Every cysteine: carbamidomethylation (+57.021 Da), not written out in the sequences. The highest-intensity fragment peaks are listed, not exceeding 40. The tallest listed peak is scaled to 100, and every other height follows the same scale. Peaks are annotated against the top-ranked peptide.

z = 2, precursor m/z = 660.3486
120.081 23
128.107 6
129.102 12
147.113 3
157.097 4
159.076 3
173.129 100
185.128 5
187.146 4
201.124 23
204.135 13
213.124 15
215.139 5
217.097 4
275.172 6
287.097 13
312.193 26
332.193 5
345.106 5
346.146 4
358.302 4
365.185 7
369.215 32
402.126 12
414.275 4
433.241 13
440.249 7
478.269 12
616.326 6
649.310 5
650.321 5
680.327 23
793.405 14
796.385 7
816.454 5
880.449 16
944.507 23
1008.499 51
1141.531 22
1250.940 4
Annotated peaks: 1008.499 y10 | 369.215 b4 | 312.193 b3 | 680.327 y6 | 201.124 y2-NH3 | 944.507 y10-CH4SO | 880.449 y8 | 213.124 b2 | 793.405 y7 | 478.269 y4 | 129.102 y1-H2O | 440.249 b5 | 365.185 y3 | 616.326 y6-CH4SO | 185.128 a2 | 157.097 VG internal | 147.113 y1 | 159.076 AS internal
Suggested sequence: [Formyl]-AIVGASLSDIM[Oxidation]AK [0.90]
PTMs: formylation on the N-terminus and oxidation on M11
Molecular formula: C56H98N14O20S
Theoretical neutral mass: 1318.6803 Da
Explained intensity: 51%
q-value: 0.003
Precursor neutral mass: 1318.683 Da
Residues the ladder does not order: A1-I2, S8-D9, M11-A12

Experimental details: Species listed for the study: Spodoptera frugiperda and Trichoplusia ni. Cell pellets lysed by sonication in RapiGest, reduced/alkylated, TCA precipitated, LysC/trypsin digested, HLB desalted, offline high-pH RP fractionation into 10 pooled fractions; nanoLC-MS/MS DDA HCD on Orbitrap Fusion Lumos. Sample details: strain: High Five; material: cells; extract: tryptic peptides, high pH reversed-phase prefractionated; method: MaxQuant Andromeda peak list, HCD FTMS. The protease here was trypsin. Multiply charged fragments may be listed at their singly charged m/z, since the data were charge-deconvoluted.